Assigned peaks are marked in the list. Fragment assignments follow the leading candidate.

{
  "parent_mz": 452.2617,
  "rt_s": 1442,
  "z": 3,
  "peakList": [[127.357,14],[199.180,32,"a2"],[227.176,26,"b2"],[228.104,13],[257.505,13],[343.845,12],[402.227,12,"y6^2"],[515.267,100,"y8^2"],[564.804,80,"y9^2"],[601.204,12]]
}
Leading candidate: LIVPELTEERR
Confidence: probable
Mods: none | Elemental formula: C59H103N17O19 | Monoisotopic mass: 1353.7616 Da | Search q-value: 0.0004 | Protein's organism: Eubacterium maltosivorans | Measured neutral mass: 1353.763 Da

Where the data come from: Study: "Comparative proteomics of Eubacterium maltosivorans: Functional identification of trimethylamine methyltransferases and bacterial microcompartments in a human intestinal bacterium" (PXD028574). Sample species: Eubacterium maltosivorans. Cell pellets were sonicated, reduced (DTT), denatured (urea), alkylated (acrylamide), cleaned up by PAC on speedbeads, trypsin-digested overnight; peptides analysed by nanoLC-MS/MS on an Orbitrap Exploris 480. Experimental condition: material: cells; medium: basal medium with 2.5 g/L peptone and 2.5 g/L yeast extract; treatment: betaine; dose: 20 mM; time: late exponential phase. The proteins underwent trypsin digestion. Instrument = Orbitrap Exploris 480; fragmentation = HCD.